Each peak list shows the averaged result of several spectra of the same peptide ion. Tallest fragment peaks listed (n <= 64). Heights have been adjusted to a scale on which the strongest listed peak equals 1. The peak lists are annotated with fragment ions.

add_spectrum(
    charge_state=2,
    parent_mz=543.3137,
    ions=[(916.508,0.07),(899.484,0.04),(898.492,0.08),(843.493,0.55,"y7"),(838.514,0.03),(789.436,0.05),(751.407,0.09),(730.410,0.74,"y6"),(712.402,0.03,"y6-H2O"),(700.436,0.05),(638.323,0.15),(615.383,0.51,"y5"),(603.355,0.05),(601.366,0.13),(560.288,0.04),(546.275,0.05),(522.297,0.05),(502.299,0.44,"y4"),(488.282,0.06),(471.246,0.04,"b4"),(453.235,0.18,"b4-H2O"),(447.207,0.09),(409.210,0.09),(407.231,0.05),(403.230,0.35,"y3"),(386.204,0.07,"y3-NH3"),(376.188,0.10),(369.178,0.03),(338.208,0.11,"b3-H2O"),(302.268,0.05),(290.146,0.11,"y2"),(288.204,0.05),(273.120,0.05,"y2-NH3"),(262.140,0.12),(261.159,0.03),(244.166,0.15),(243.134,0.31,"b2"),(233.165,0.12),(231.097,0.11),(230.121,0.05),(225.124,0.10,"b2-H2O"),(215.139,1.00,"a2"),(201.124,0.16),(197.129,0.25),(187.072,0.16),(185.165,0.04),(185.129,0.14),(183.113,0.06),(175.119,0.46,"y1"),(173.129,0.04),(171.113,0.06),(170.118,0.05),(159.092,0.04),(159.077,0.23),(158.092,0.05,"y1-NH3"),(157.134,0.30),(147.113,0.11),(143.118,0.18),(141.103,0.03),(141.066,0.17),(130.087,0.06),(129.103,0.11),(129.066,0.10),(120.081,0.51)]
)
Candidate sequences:
  ELIDLVLDR (prob. 99%)
Explained intensity: 52%
Bond coverage: 7 of 8
Residues whose order the peaks leave open: E1-L2

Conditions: Taxonomy: Escherichia coli. Precursors were fragmented using HCD.